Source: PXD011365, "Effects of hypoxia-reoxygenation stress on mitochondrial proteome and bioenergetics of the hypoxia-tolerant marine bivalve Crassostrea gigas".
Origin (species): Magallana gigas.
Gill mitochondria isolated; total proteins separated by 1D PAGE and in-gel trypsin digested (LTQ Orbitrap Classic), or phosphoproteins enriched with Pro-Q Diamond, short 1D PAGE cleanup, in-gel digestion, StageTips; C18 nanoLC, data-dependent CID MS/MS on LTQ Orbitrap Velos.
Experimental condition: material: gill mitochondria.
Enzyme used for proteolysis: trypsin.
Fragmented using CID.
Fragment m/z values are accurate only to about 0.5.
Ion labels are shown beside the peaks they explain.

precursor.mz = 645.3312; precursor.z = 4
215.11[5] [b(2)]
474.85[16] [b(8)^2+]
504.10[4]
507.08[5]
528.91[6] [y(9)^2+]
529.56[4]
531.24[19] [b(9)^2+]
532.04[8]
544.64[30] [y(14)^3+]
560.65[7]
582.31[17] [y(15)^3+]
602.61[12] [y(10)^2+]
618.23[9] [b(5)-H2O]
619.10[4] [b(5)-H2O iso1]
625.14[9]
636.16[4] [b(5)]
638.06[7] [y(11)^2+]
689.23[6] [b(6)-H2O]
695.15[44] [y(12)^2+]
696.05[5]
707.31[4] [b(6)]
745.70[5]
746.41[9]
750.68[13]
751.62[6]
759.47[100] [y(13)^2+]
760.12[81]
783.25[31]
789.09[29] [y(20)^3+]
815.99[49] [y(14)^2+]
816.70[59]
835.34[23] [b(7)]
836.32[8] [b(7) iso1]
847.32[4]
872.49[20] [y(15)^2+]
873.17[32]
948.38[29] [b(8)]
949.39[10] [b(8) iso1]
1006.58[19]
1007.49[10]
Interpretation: TIEYEAQLIENAM(ox)PELQSNIKK
Chance of being right: 99%
Modified residues: oxidation on M13 | Molecular formula: C112H184N28O39S | Precursor error: -1.5 ppm | Intensity explained: 59% | Bonds covered: 10 of 21 | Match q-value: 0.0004 | Neutral mass: 2577.296 Da | Residues the ladder does not order: T1-I2, E3-E5, P14-K22